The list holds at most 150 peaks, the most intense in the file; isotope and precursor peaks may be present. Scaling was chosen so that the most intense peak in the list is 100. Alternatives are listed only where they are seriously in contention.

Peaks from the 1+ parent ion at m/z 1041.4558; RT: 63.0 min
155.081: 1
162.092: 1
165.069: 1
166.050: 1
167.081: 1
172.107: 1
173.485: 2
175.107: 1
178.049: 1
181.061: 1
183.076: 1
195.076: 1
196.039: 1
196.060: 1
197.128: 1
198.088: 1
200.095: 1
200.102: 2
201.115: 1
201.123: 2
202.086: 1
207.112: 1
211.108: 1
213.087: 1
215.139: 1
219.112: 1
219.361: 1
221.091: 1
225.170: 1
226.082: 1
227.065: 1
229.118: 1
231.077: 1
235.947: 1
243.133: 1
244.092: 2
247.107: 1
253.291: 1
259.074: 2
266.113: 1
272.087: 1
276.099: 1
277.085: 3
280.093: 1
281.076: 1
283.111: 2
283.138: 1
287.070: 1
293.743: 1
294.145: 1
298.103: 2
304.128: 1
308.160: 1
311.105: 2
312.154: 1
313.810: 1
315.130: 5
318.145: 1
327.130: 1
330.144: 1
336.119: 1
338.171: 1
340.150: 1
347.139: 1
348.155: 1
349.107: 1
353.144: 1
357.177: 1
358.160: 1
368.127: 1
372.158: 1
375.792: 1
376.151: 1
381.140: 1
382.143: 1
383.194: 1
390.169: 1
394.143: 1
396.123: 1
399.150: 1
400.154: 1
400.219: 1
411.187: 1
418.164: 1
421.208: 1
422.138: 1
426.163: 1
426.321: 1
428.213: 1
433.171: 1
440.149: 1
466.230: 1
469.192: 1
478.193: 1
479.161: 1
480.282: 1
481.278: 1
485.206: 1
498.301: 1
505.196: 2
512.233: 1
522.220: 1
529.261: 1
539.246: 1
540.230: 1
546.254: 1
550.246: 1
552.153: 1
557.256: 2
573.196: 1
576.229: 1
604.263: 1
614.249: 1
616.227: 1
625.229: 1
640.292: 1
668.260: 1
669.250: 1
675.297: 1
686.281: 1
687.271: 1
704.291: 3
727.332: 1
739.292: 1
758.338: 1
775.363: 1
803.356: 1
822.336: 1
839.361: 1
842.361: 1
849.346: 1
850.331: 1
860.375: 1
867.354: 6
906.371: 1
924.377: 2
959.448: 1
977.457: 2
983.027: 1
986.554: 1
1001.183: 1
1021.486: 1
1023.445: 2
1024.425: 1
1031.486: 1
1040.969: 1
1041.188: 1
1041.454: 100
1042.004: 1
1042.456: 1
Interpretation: AQDLEM(ox)YGV
Certainty: 99%
Modified residues: oxidation on M6 | Elemental formula: C44H68N10O17S | Error: +0.1 ppm | Explained intensity: 72% | Observed mass: 1040.449 Da | Residues the ladder does not order: A1-Q2
Peaks accounted for: a2 = 172.11, y2 = 175.11, b2 = 200.10, b3 = 315.13, y3 = 338.17, int. DLE-18 = 340.15, int. QDL = 357.18, int. DLE = 358.16, int. M(ox)YG = 368.13, int. LEM(ox)-18 = 372.16, int. LEM(ox) = 390.17, a4 = 400.22, b4-17 = 411.19, y4-64 = 421.21, int. EM(ox)Y-18 = 422.14, b4 = 428.21, int. EM(ox)Y = 440.15, y4 = 485.21, int. DLEM(ox) = 505.20, a5 = 529.26, b5-18 = 539.25, b5-17 = 540.23, y5-64 = 550.25, b5 = 557.26, y5 = 614.25, b6-64 = 640.29, b6-18 = 686.28, b6-17 = 687.27, b6 = 704.29, y6 = 727.33, b7-64 = 803.36, a7 = 839.36, y7 = 842.36, b7-18 = 849.35, b7-17 = 850.33, b8-64 = 860.38, b7 = 867.35, b8-18 = 906.37, b8 = 924.38, parent-64 = 977.46, parent-18 = 1023.45, parent-17 = 1024.43, parent = 1041.45, parent isotope = 1042.46

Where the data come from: Sample organism: Homo sapiens. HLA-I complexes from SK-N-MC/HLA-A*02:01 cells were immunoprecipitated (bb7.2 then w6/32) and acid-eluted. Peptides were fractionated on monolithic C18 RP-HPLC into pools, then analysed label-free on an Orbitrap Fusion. Protease treatment was omitted before the peptides were measured. Fragmentation by HCD; spectra measured on Orbitrap Fusion.